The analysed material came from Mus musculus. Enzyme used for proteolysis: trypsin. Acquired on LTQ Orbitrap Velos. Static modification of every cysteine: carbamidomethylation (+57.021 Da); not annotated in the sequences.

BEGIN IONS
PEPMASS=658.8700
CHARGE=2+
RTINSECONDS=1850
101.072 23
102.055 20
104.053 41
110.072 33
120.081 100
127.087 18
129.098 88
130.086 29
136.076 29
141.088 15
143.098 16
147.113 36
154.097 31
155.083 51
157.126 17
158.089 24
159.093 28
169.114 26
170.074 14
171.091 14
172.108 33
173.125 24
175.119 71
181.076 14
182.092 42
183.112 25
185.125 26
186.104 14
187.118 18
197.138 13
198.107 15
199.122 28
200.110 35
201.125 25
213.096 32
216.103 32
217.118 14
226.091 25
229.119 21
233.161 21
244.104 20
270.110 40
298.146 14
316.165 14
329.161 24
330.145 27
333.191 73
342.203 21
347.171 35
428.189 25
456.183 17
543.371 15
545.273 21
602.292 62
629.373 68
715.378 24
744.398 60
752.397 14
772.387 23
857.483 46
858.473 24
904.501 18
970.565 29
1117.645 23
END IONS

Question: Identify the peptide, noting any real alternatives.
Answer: QAFLLDVQNIR (99%)

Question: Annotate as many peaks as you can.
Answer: 120.081 -> immonium F, 175.119 -> y1, 629.373 -> y5, 744.398 -> y6, 857.483 -> y7, 182.092 -> b2-18, 347.171 -> b3, 172.108 -> a2, 970.565 -> y8, 330.145 -> b3-17, 329.161 -> b3-18, 1117.645 -> y9, 101.072 -> a1, 342.203 -> internal LLD

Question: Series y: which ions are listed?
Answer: y1, y5, y6, y7, y8 and y9.

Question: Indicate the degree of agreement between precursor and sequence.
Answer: Against the calculated m/z of 658.8697, the error is +0.5 ppm.

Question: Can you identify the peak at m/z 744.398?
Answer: The peak at m/z 744.398 is y6: the last 6 residues (DVQNIR), charge 1+.